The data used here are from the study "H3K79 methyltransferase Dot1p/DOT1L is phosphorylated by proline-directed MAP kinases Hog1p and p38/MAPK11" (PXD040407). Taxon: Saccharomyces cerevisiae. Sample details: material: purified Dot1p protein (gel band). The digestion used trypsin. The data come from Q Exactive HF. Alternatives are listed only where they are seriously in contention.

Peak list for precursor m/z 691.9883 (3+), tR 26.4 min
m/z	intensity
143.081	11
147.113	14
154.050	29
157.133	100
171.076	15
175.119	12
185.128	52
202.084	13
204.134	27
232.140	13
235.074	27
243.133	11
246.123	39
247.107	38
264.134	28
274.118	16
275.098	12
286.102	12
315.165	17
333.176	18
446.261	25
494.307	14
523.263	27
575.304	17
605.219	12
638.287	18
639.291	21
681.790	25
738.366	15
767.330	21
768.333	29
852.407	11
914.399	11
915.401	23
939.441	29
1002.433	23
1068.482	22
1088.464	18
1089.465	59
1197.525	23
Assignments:
mz,ion
147.11,y1
494.31,y4
235.07,b2
171.08,b2-CH4SO
Sequences that fit:
  SM[Oxidation]VDDIYNHETASTPHIK (prob. 0.60)
Measured neutral mass: 2072.943 Da